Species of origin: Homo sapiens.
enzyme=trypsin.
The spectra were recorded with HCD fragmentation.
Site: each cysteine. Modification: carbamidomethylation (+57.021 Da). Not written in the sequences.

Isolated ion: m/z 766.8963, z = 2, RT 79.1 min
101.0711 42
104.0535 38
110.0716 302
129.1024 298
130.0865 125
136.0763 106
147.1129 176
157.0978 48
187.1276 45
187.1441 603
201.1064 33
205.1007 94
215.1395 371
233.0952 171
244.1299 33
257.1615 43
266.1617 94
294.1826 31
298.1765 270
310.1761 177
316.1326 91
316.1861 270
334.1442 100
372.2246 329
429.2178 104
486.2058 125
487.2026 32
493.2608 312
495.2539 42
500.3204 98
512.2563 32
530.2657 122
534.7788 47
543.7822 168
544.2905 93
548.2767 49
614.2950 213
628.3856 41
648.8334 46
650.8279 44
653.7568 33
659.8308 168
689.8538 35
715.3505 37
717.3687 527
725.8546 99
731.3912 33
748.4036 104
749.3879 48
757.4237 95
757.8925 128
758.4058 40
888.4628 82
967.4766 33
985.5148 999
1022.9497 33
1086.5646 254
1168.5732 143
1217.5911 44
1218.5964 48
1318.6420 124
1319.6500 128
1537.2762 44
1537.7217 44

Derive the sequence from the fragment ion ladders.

The precursor appears at m/z 766.8963 with charge 2+; its neutral mass is 1531.778 Da.

Series: y; read from: C-terminus; start: water plus a proton (19.018):
y1 147.1129: +128.0951 = K
y(n) 372.2246: +225.1117 = maybe P + Q; order not shown
y(n) 500.3204: +128.0958 = K
y(n) 628.3856: +128.0652 = Q
y(n) 757.4237: +129.0381 = E
y(n) 888.4628: +131.0391 = M
y(n) 985.5148: +97.0520 = P
y(n) 1086.5646: +101.0498 = T
y(n) 1318.6420: +232.0774 = maybe M + T; order not shown
Final y -> MH+: 214.14 = maybe L/I + T; order not shown

b series, read from the N-terminus, starting from a proton (1.007):
b2 215.1395: +214.1322 = maybe L/I + T; order not shown
b3 316.1861: +101.0466 = T
b5 548.2767: +232.0906 = maybe M + T; order not shown

From b 316.1861, y 1086.5646 and the neutral mass: 131.04 = M

Reading, N- to C-terminus: <gap 214.1322>TMTPMEQK<gap 225.1117>K (unresolved stretches are given as masses).

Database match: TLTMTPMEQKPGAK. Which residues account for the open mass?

214.1322: TL, 214.132 by calculation
225.1117: PGA, 225.111 by calculation
The whole peptide comes to 1531.774 Da, against 1531.778 measured.

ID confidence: very high
What each peak is:
imm Q: 101.0711
imm M: 104.0535
y1-H2O+: 129.1024
y1-NH3+: 130.0865
y1+: 147.1129
a2+: 187.1441
int TM-CO: 205.1007
b2+: 215.1395
int TM: 233.0952
y3-H2O+: 257.1615
b3-H2O+: 298.1765
int TMT-H2O: 316.1326
b3+: 316.1861
int TMT: 334.1442
y4+: 372.2246
b4-H2O+: 429.2178
int PMEQ: 486.2058
y9++: 493.2608
y5+: 500.3204
b5-H2O+: 530.2657
y10-H2O++: 534.7788
y10++: 543.7822
b5+: 548.2767
int PMEQK: 614.2950
y6+: 628.3856
y12-H2O++: 650.8279
y12++: 659.8308
y7+: 757.4237
p-H2O++: 757.8925
y8+: 888.4628
y9+: 985.5148
y10+: 1086.5646
y12+: 1318.6420
y12+ 13C: 1319.6500